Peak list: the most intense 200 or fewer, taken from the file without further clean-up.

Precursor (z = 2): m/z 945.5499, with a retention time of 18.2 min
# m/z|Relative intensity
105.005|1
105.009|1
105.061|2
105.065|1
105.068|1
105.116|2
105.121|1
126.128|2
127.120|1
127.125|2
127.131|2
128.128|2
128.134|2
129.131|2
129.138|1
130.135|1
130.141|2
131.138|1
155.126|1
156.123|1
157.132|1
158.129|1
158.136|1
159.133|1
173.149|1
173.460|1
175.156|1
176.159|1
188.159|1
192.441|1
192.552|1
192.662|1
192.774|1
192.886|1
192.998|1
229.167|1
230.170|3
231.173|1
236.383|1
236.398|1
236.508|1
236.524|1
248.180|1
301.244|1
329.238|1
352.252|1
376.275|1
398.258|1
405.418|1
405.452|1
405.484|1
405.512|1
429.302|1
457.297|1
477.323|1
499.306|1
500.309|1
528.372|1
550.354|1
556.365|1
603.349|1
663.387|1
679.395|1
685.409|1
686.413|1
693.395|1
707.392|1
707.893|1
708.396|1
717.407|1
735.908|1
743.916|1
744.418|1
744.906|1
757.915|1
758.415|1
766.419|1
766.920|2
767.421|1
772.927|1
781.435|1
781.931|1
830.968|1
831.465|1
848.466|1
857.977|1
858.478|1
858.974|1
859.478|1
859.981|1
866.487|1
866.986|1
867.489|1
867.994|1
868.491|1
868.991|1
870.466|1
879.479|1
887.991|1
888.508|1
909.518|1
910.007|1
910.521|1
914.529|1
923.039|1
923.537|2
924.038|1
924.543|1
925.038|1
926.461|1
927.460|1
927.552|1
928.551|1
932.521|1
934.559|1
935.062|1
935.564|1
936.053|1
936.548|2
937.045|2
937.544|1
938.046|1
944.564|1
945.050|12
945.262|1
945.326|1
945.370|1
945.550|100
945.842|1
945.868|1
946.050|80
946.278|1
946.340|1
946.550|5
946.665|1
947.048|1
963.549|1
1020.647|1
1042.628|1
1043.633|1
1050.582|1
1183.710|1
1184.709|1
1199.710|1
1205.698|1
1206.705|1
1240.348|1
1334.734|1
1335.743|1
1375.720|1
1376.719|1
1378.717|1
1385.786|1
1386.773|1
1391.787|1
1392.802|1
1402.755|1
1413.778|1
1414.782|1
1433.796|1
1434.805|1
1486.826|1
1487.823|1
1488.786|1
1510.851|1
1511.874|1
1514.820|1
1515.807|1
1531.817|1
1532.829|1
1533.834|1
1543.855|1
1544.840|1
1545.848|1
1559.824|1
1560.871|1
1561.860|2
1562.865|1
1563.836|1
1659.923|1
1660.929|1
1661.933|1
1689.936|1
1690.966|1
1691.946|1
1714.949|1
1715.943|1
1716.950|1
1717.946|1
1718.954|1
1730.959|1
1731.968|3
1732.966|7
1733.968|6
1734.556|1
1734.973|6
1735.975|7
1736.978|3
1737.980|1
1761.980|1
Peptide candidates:
  (+229.16)-VQVEYK(+229.16)GETK(+229.16) + a sodium ion in place of a proton (+21.982 Da) (site open) (0.90)
Precursor neutral mass: 1889.085 Da
Peak labels:
y1 +K(+229.16): 376.275
y2 +T: 477.323
y4 +GE: 663.387
y5 +K(+229.16): 1020.647
y6 +Y: 1183.710
y7 +E(+21.98): 1334.734
y8 +V: 1433.796
y8++: 717.407
y9 +Q: 1561.860
y9++: 781.435
b1 +(+229.16)-V: 329.238
b2 +Q: 457.297
b3 +V: 556.365
b4 +E(+21.98): 707.392
b8: 1413.778
b9 +T: 1514.820
b9++: 757.915
y9-H2O: 1543.855
y9-NH3: 1544.840
y9-NH3++: 772.927
a1: 301.244
a2: 429.302
a3: 528.372
a4: 679.395
a8: 1385.786
a9: 1486.826
precursor-H2O++: 936.548
precursor++: 945.550
tag ion: 230.170
reporter ion: 126.128
reporter ion: 127.120
reporter ion: 127.125
reporter ion: 127.131
reporter ion: 128.128
reporter ion: 128.134
reporter ion: 129.131
reporter ion: 129.138
reporter ion: 130.135
reporter ion: 130.141
reporter ion: 131.138
tag ion iso1: 231.173
b4 iso1: 708.396
b9++ iso1: 758.415
y9++ iso1: 781.931
precursor-H2O++ iso1: 937.045
precursor-H2O++ iso2: 937.544
precursor-H2O++ iso3: 938.046
precursor++ iso1: 946.050
precursor++ iso2: 946.550
precursor++ iso3: 947.048
y6 iso1: 1184.709
y7 iso1: 1335.743
b8 iso1: 1414.782
y8 iso1: 1434.805
a9 iso1: 1487.823
y9-NH3 iso1: 1545.848
y9 iso1: 1562.865

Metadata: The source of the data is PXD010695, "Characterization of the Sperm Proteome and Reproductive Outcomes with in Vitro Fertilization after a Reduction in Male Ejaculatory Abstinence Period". Species of origin: Homo sapiens. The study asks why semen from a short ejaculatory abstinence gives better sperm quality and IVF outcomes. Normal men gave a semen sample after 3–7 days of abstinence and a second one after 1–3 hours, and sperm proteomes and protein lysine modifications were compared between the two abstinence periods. Recorded for this sample: material: sperm from semen; clinical group: normal. The peptides come from proteins digested with trypsin. Spectra were acquired by HCD fragmentation; the instrument was Orbitrap Fusion.